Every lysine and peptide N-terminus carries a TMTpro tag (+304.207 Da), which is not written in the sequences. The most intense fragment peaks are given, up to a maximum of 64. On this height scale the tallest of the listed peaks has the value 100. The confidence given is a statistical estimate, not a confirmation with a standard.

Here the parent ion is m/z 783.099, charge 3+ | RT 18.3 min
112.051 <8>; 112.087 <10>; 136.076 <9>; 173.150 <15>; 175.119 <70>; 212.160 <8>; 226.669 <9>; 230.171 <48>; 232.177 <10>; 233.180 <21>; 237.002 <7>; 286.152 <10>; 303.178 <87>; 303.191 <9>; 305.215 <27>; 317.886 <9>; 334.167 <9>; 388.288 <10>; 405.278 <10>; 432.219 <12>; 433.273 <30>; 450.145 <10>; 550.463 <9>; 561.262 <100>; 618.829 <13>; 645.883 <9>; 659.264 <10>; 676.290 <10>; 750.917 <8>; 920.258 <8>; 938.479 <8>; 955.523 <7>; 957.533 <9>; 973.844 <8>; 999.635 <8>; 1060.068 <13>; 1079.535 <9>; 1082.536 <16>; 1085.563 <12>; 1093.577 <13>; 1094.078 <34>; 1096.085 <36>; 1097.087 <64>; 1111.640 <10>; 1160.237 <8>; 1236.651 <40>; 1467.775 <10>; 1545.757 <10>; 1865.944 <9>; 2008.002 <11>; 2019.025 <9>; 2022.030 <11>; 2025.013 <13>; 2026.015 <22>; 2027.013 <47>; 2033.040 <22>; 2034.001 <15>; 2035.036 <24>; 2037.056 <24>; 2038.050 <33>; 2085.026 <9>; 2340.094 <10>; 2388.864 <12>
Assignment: QMKDKQDEEQR - very high, 99%
Formula: C80[13C]21H170N22[15N]6O32S | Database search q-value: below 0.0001 | Organism: Homo sapiens | Neutral mass: 2346.275 Da
Labelled peaks:
112.051 <8> none; 112.087 <10> immonium R-NH3; 136.076 <9> none; 173.150 <15> none; 175.119 <70> y1+; 212.160 <8> none; 226.669 <9> none; 230.171 <48> none; 232.177 <10> none; 233.180 <21> none; 237.002 <7> none; 286.152 <10> y2-NH3+; 303.178 <87> y2+; 303.191 <9> none; 305.215 <27> intact tag; 317.886 <9> none; 334.167 <9> none; 388.288 <10> none; 405.278 <10> a1+; 432.219 <12> y3+; 433.273 <30> b1+; 450.145 <10> none; 550.463 <9> none; 561.262 <100> y4+; 618.829 <13> y7++; 645.883 <9> none; 659.264 <10> y5-NH3+; 676.290 <10> y5+; 750.917 <8> none; 920.258 <8> none; 938.479 <8> none; 955.523 <7> none; 957.533 <9> none; 973.844 <8> none; 999.635 <8> none; 1060.068 <13> none; 1079.535 <9> none; 1082.536 <16> none; 1085.563 <12> none; 1093.577 <13> none; 1094.078 <34> none; 1096.085 <36> none; 1097.087 <64> none; 1111.640 <10> b4+; 1160.237 <8> none; 1236.651 <40> y7+; 1467.775 <10> none; 1545.757 <10> none; 1865.944 <9> none; 2008.002 <11> none; 2019.025 <9> none; 2022.030 <11> none; 2025.013 <13> none; 2026.015 <22> none; 2027.013 <47> none; 2033.040 <22> none; 2034.001 <15> none; 2035.036 <24> none; 2037.056 <24> none; 2038.050 <33> none; 2085.026 <9> none; 2340.094 <10> none; 2388.864 <12> none

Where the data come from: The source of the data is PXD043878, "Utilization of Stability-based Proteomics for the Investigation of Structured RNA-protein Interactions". This sample is of Homo sapiens origin. The protease used was trypsin. Fragment spectra were generated by HCD and measured on Orbitrap Exploris 480.